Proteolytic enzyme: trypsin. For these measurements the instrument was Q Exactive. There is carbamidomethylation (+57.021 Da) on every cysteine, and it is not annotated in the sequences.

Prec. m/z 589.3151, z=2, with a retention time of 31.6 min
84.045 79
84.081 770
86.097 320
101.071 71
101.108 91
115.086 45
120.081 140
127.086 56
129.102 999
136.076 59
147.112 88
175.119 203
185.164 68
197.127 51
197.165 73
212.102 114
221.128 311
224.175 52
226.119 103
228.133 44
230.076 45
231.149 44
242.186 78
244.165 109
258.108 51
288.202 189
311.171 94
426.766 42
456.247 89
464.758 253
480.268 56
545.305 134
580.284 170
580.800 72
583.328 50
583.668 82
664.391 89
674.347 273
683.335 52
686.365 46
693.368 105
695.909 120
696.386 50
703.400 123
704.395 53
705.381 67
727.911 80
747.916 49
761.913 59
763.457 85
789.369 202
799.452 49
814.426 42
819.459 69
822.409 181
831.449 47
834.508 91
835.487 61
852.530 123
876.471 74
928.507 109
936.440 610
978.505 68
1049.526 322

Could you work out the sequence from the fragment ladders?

Precursor m/z = 589.3151, charge = 2+, neutral mass = 1176.616 Da.

y ladder from the C-terminus, baseline water + proton = 19.018:
y1 175.119: +156.101 = R
y2 288.202: +113.083 = L/I
y 545.305: +257.103 = possibly A + W, or C(+57.02) + P, or E + Q (order not shown)
y 674.347: +129.042 = E
y 789.369: +115.022 = D
y 936.440: +147.071 = F
y 1049.526: +113.086 = L/I
Gap from the last y ion to MH+: 128.10 = K

Together the steps give KLFDE[257.103]LR, with each open stretch written as its mass. I and L are not distinguished.

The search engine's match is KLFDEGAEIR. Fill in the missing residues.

GAE accounts for the 257.103 gap (calc. 257.101).
Calculated mass 1176.614 Da; observed 1176.616 Da.

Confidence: 0.99
Interpreted peaks: {"84.05": "immonium E-H2O", "84.08": "immonium K-NH3", "86.10": "immonium L/I", "101.11": "a1", "120.08": "immonium F", "175.12": "y1", "224.18": "b2-H2O", "242.19": "b2", "258.11": "int. EGA", "288.20": "y2", "545.31": "y5", "580.80": "prec-NH3²⁺", "674.35": "y6", "789.37": "y7", "936.44": "y8", "1049.53": "y9"}